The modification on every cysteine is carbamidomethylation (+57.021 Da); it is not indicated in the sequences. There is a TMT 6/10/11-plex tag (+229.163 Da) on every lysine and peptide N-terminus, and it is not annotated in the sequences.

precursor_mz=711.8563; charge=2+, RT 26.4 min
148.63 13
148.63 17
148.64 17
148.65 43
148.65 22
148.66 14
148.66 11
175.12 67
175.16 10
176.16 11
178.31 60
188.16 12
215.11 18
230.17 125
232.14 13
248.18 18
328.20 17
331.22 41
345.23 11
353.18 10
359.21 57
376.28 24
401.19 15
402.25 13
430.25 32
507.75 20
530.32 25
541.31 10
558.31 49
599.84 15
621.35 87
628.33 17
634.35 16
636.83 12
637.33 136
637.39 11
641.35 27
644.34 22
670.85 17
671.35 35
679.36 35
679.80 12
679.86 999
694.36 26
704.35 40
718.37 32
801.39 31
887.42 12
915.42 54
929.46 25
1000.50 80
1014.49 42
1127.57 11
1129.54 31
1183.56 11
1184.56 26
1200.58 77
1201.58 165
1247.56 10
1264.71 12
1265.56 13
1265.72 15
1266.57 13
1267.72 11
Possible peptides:
- EAQM(+15.99)CNVLGR | 90%
Elemental formula: C54[13C]4H100N17[15N]O19S2; Theoretical neutral mass: 1421.6958 Da; Mass error: +1.6 ppm; Matched intensity: 59%; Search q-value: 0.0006; Protein: Transmembrane 9 superfamily member 9 (TMN9, Q9C5N2); Protein's organism: Arabidopsis thaliana; Neutral mass: 1421.698 Da; Order not fixed by the main ion series: C5-V7
Peak assignments:
ion	m/z
prec-CH4SO 2+	679.86
tag ion	230.17
y9-CH4SO	1000.50
y1	175.12
b1	359.21
b6-CH4SO	915.42
b3	558.31
b7-CH4SO	1014.49
a1	331.22
b2	430.25
y6	718.37
b4-CH4SO	641.35
a3	530.32
y8-CH4SO	929.46
y2-NH3	215.11
y3-NH3	328.20
a2	402.25
y2	232.14
b8-CH4SO	1127.57
y3	345.23
y5-NH3	541.31

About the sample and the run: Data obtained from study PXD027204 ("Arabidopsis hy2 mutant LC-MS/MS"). This sample is of Arabidopsis thaliana origin. Experimental condition: strain: Col-4; material: seedlings; genotype: wild type; medium: half-strength Murashige and Skoog, 1% sucrose, agar; fraction: 5. Digestion: trypsin. MS2 spectra: HCD, acquired on Orbitrap Fusion Lumos.